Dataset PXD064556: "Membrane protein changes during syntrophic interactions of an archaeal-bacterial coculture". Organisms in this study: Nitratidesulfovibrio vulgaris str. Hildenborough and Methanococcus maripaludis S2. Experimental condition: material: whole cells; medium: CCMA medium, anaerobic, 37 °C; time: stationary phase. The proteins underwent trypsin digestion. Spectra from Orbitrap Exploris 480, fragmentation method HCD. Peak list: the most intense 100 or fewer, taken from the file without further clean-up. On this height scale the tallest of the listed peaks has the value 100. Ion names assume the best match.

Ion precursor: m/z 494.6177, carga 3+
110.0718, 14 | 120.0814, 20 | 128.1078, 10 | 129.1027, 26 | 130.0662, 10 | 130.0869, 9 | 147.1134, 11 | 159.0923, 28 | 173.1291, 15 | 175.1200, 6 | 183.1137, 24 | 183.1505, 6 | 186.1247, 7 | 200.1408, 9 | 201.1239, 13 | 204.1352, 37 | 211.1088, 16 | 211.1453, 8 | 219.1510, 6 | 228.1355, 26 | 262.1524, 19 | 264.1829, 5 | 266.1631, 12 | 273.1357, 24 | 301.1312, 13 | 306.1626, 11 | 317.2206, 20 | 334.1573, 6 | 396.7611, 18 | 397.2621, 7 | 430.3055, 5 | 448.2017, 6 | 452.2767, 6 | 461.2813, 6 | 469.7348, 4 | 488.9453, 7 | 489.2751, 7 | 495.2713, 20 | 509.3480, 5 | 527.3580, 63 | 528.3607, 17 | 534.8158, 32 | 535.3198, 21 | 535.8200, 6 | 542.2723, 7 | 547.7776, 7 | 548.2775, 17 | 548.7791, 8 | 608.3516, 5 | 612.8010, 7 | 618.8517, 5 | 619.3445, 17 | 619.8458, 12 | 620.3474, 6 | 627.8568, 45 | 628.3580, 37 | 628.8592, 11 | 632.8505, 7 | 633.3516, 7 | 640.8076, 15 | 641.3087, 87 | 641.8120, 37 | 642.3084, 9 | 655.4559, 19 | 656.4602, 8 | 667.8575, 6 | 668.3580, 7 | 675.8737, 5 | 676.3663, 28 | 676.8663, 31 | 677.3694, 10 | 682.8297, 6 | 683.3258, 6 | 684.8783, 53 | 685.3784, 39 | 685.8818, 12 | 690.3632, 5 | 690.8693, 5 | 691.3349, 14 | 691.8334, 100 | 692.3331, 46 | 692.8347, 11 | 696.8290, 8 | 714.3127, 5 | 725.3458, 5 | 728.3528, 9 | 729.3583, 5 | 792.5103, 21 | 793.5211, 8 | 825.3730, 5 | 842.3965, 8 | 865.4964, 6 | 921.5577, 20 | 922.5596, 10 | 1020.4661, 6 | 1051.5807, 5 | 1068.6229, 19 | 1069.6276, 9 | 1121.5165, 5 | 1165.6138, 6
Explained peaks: 147.1134 -> y1, 204.1352 -> y2, 317.2206 -> y3, 430.3055 -> y4, 527.3580 -> y5, 264.1829 -> y5^2+, 655.4559 -> y6, 792.5103 -> y7, 396.7611 -> y7^2+, 921.5577 -> y8, 461.2813 -> y8^2+, 1068.6229 -> y9, 534.8158 -> y9^2+, 627.8568 -> y10^2+, 684.8783 -> y11^2+, 228.1355 -> b2, 1165.6138 -> b9, 129.1027 -> y1-H2O, 130.0869 -> y1-NH3, 186.1247 -> y2-H2O, 452.2767 -> y8-H2O^2+, 618.8517 -> y10-H2O^2+, 619.3445 -> y10-NH3^2+, 675.8737 -> y11-H2O^2+, 676.3663 -> y11-NH3^2+, 211.1088 -> b2-NH3, 469.7348 -> b7-NH3^2+, 200.1408 -> a2, 488.9453 -> parent-NH3^3+, 183.1505 -> PL-CO internal, 211.1453 -> PL internal, 266.1631 -> HK internal, 273.1357 -> NW-CO internal, 301.1312 -> NW internal, 306.1626 -> WF-CO internal, 334.1573 -> WF internal, 448.2017 -> NWF internal, 542.2723 -> FEHK internal, 110.0718 -> immonium H, 120.0814 -> immonium F, 159.0923 -> immonium W, 397.2621 -> y7^2+ isotope, 489.2751 -> parent-NH3^3+ isotope, 528.3607 -> y5 isotope, 535.3198 -> y9^2+ isotope, 535.8200 -> y9^2+ 2nd isotope, 619.8458 -> y10-NH3^2+ isotope, 620.3474 -> y10-NH3^2+ 2nd isotope, 628.3580 -> y10^2+ isotope, 628.8592 -> y10^2+ 2nd isotope, 656.4602 -> y6 isotope, 676.8663 -> y11-NH3^2+ isotope, 677.3694 -> y11-NH3^2+ 2nd isotope, 685.3784 -> y11^2+ isotope, 685.8818 -> y11^2+ 2nd isotope, 922.5596 -> y8 isotope, 1069.6276 -> y9 isotope
Peptide: LNWFEHKPLLGK - very high
Chemical formula: C72H108N18O16 | Precursor mass error: +8.2 ppm | Measured neutral mass: 1480.831 Da